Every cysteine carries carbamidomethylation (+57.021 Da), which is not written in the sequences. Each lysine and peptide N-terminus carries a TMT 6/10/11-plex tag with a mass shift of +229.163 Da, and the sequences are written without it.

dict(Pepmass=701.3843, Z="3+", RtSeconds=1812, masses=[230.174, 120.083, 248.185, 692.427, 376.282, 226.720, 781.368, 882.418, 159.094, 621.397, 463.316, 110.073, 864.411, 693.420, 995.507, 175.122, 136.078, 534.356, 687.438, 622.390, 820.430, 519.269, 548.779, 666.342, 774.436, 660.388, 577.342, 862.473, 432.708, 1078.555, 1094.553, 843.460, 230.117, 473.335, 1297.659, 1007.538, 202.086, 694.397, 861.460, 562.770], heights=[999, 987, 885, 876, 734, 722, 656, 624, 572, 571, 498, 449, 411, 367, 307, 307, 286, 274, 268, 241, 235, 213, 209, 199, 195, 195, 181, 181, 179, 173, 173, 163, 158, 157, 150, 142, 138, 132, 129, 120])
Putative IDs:
- SSDFDTLTSNIASASK, almost certain, 99%
Precursor mass error: +17.4 ppm | Intensity explained: 58% | Cleavages seen: 10 of 15 | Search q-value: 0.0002 | Precursor neutral mass: 2101.131 Da
Fragment matches:
376.282,y(1)
463.316,y(2)
534.356,y(3)
621.397,y(4)
692.427,y(5)
519.269,b(3)
666.342,b(4)
781.368,b(5)
882.418,b(6)
995.507,b(7)
864.411,b(6)-18
1078.555,b(8)-18
202.086,int. SN
230.117,int. ASA
120.083,Imm-F
230.174,cleaved tag
622.390,y(4)+i
693.420,y(5)+i
Likely co-fragmented peptide: TLSENSFSWQDTTSLR, charge 3, m/z 701.03; its peaks: y(1) 175.122, y(5) 577.342, b(4) 660.388, b(5) 774.436, y(7) 820.430, b(6) 861.460

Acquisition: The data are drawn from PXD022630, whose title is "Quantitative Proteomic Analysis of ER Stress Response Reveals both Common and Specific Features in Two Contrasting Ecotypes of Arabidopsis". Taxon: Arabidopsis thaliana. Sample details: material: whole seedlings. The sample was digested using trypsin. Instrument = Q Exactive; fragmentation = HCD.